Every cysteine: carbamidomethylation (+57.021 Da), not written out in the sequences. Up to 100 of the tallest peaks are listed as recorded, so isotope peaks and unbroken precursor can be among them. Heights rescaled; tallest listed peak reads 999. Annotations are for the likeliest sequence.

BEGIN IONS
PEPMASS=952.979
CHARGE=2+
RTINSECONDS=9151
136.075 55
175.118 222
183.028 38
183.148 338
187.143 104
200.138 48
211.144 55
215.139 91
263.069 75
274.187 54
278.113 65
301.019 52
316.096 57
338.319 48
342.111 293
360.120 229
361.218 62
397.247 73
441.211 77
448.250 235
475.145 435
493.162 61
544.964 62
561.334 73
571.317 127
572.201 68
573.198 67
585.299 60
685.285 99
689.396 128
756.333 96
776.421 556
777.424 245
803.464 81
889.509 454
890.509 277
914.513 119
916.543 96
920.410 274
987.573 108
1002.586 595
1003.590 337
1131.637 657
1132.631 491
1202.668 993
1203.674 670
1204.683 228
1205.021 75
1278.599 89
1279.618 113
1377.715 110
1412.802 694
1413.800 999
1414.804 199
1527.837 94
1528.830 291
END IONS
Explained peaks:
175.118: y1+ +R
274.187: y2+ +V
361.218: y3+ +S
448.250: y4+ +S
561.334: y5+ +L
689.396: y6+ +Q
776.421: y7+ +S
889.509: y8+ +L
1002.586: y9+ +L
1131.637: y10+ +E
1202.668: y11+ +A
1412.802: y13+ +PI
1527.837: y14+ +D
493.162: b4+
360.120: b3-H2O+
475.145: b4-H2O+
572.201: b5-H2O+
685.285: b6-H2O+
183.148: PI-CO internal
211.144: PI internal
263.069: M[Oxidation]D internal
777.424: y7+ iso1
890.509: y8+ iso1
1003.590: y9+ iso1
1132.631: y10+ iso1
1203.674: y11+ iso1
1204.683: y11+ iso2
1413.800: y13+ iso1
1414.804: y13+ iso2
Best hit: ETM[Oxidation]DPIAELLSQLSSVR, probability 90%
Modified residues: oxidation on M3
Elemental formula: C80H137N21O30S
Intensity explained: 78%
Cleavages seen: 13 of 16
Organism: Mytilus edulis
Observed mass: 1903.943 Da
Stretches of unproven order: E1-M3, P5-I6

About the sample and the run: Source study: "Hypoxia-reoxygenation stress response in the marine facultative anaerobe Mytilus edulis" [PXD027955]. In terms of species, the sample is from Mytilus edulis. Conditions of this sample: material: digestive gland mitochondria; extract: phosphoprotein enrichment; treatment: hypoxia-reoxygenation (10 min anoxia, 15 min reoxygenation). Peptides were generated by digestion with trypsin. MS used: Q Exactive.